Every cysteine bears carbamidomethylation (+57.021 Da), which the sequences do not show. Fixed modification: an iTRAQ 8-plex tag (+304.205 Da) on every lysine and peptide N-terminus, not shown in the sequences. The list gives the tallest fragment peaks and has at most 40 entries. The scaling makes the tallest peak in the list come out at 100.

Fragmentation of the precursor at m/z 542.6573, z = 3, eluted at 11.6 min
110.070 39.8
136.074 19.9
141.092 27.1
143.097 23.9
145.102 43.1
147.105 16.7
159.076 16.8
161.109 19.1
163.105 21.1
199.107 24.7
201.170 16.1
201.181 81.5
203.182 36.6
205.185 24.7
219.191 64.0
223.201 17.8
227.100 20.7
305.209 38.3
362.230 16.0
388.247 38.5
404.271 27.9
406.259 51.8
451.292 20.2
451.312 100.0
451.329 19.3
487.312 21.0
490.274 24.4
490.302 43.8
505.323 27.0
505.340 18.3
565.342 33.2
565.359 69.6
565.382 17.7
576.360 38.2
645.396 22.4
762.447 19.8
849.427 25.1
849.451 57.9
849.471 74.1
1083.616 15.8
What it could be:
1) TVASADVINK (prob. 99%)
PTMs: only the fixed ones
Elemental formula: C57[13C]14H124N18[15N]2O22
Explained intensity: 33%
Taxon: Arachis hypogaea
Order taken from the database: S4-D6, V7-I8
Fragment annotation: 305.209 -> cleaved tag, 406.259 -> b1, 451.312 -> y1, 487.312 -> b2-18, 505.323 -> b2, 565.359 -> y2, 576.360 -> b3, 645.396 -> b4-18, 849.471 -> b6

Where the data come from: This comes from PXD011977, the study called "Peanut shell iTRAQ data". The material is from Arachis hypogaea. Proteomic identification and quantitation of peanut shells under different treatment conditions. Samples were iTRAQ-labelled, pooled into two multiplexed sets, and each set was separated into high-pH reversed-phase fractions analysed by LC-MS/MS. Experimental condition: run type: fraction series; material: shell; extract: high-pH reversed-phase peptide fraction; itraq channels: mixed treatment conditions. enzyme=trypsin. Tandem mass spectra were obtained on TripleTOF 5600.